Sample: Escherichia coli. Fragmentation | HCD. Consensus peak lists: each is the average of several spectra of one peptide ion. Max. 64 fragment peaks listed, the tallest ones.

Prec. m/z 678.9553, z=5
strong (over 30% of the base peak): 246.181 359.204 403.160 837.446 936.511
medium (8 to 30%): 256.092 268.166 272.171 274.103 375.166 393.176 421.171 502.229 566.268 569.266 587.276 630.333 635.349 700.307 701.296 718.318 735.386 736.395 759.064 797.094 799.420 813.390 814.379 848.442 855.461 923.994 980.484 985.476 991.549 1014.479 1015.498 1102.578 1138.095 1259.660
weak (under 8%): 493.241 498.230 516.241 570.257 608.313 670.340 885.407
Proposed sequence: ATNTQAMIATIASGNVHIISHPGNPKYEIDVK
ID confidence: highly likely
Mods: none; Calculated mass: 3389.7402 Da; Explained intensity: 44%; Bonds covered: 10 of 31; Protein match: Probable phosphatase YcdX (ycdX, P75914); Position in protein: 111-142; Order not fixed by the main ion series: A1-Q5, I8-I11, S13-V16, I18-H21, P22-N24, P25-D30, V31-K32
Assignments: 246.181 y2, 498.230 b5-H2O, 516.241 b5, 569.266 b6-H2O, 570.257 b6-NH3, 587.276 b6, 630.333 y11²⁺, 700.307 b7-H2O, 701.296 b7-NH3, 718.318 b7, 735.386 y20³⁺, 759.064 y21³⁺, 813.390 b8-H2O, 814.379 b8-NH3, 848.442 prec⁴⁺, 855.461 y15²⁺, 885.407 b9-NH3, 923.994 y16²⁺, 985.476 b10-H2O, 991.549 y8, 1102.578 y20²⁺, 1138.095 y21²⁺, 1259.660 y11